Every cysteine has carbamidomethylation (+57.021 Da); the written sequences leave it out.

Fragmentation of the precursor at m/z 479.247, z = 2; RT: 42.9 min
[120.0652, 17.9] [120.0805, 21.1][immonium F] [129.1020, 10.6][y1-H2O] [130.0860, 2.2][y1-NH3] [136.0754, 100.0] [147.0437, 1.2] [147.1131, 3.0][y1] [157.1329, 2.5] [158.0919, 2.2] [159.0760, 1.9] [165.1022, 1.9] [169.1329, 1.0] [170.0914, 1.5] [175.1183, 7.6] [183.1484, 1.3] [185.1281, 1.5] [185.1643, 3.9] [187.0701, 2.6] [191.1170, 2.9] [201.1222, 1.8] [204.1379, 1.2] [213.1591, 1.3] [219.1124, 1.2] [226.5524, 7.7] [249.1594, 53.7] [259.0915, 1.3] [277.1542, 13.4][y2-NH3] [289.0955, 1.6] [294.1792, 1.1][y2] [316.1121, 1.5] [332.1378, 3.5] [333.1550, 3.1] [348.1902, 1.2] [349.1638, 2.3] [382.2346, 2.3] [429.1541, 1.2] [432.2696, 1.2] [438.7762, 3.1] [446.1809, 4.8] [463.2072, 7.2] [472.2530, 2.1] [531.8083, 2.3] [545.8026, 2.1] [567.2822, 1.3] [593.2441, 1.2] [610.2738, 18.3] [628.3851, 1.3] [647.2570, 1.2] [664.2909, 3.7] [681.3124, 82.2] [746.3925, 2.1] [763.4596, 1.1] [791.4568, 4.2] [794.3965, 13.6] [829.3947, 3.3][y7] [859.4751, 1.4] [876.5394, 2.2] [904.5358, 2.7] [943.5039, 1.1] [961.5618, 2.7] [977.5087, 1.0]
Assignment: KGFAEMFK
Conf.: 90%
Other candidates: n/a
Modified residues: none
Elemental formula: C45H68N10O11S
Calculated mass: 956.4790 Da
Share of listed intensity explained: 12%
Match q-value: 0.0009
From protein: Pyridoxal 5'-phosphate synthase subunit PdxS (pdxS, H9UEX8)

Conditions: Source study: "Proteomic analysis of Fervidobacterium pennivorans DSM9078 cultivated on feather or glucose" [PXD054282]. The biological source of the sample is Fervidobacterium pennivorans DSM 9078. Conditions of this sample: strain: DSM 9078; genome: CP003260. Protease: trypsin. Measurements were performed with Orbitrap Exploris 480 as the instrument.